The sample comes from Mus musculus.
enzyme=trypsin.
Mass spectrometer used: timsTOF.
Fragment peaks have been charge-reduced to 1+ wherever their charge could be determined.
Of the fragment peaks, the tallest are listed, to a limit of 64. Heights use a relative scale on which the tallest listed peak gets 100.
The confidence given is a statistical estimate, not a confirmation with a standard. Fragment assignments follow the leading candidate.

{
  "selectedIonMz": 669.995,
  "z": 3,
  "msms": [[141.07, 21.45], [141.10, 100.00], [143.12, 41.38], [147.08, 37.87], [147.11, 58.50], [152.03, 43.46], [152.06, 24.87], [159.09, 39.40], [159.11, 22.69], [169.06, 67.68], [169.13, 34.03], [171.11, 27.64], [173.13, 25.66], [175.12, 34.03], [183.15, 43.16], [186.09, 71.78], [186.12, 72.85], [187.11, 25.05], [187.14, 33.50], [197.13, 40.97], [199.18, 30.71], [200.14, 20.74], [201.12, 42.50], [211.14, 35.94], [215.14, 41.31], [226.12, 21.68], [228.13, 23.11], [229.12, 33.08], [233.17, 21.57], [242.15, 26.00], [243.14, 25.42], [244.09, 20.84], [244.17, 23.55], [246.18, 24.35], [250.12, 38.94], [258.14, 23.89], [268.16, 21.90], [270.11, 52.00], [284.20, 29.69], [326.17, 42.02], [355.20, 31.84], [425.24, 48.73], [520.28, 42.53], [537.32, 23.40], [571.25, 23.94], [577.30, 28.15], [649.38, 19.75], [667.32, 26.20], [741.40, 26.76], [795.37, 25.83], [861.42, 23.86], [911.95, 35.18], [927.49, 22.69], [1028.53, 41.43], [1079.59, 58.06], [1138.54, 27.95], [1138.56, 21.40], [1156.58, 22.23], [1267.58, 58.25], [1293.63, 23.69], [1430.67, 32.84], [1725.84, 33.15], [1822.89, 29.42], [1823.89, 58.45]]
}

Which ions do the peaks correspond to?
[(186.09, "b2"), (169.06, "b2-17"), (147.11, "y1"), (1823.89, "y15 isotope"), (1267.58, "b11"), (270.11, "internal PGD"), (1028.53, "y8"), (197.13, "y3^2"), (159.09, "Imm-W"), (911.95, "y15^2"), (1725.84, "y14"), (1822.89, "y15"), (741.40, "y6"), (667.32, "internal PGDIFH"), (246.18, "y2"), (1293.63, "y10"), (927.49, "y7"), (1156.58, "y9"), (1138.56, "y9-18")]

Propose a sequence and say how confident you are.
GQPGDIFHQTWANYFVK
P(correct): 0.99

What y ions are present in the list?
y1, y2, y3, y6, y7, y8, y9, y10, y14 and y15.

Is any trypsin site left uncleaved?
Count: 0.